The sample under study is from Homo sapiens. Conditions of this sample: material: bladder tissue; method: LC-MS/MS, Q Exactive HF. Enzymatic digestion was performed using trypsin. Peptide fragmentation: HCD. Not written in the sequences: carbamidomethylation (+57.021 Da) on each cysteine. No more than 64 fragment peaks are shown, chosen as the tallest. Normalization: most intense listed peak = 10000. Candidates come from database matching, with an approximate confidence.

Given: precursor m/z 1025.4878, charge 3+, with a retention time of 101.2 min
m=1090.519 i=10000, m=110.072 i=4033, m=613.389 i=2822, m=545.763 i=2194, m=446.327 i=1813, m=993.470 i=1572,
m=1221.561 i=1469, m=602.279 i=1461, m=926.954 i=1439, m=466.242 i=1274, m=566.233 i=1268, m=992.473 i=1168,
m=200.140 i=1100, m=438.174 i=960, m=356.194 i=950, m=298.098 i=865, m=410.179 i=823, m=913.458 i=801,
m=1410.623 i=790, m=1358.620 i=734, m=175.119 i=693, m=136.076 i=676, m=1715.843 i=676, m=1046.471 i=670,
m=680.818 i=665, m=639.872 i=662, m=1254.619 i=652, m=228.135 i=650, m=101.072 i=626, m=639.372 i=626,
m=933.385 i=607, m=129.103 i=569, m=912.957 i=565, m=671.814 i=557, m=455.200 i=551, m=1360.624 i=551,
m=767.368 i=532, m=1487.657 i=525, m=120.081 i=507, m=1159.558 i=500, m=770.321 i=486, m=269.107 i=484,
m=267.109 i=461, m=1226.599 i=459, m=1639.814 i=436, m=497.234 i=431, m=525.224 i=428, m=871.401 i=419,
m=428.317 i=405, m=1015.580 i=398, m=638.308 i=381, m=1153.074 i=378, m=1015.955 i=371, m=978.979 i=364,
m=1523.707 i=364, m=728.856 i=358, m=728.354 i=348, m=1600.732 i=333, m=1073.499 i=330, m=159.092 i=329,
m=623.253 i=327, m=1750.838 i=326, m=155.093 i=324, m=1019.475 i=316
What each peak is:
175.119: y1 +R
466.242: y3 +QY
767.368: y6 +SVD
993.470: y8 +PE
497.234: y8 2+
1090.519: y9 +P
545.763: y9 2+
1221.561: y10 +M
1358.620: y11 +H
1487.657: y12 +E
1600.732: y13 +I
1254.619: y21 2+
438.174: b4
566.233: b5 +Q
623.253: b6 +G
770.321: b7 +F
933.385: b8 +Y
1046.471: b9 +L
1159.558: b10 +L
1360.624: b12 +NS
680.818: b12 2+
1715.843: b15 +IIE
926.954: b16 2+ +H
992.473: b17 2+ +M
1073.499: y9-NH3
602.279: y10-H2O 2+
671.814: b12-H2O 2+
728.354: b13-H2O 2+
410.179: a4
1019.475: precursor-NH3 3+
200.140: internal-LN-CO
228.135: internal-LN
267.109: internal-EH
269.107: internal-HM
455.200: internal-MPPE
101.072: imm. Q
110.072: imm. H
120.081: imm. F
136.076: imm. Y
728.856: b13-H2O 2+ isotope
Proposed sequence: ANDHQGFYLLNSIIEHMPPESVDQYR as its M+1 isotope
How sure: 90%
Calculated monoisotopic mass: 3072.4400 Da
Cleavages seen: 17 of 25
Protein's organism: Homo sapiens
Precursor neutral mass: 3073.442 Da (M+1 peak)
Order not shown by the fragments: A1-H4, N11-S12, P19-E20, S21-D23, Q24-Y25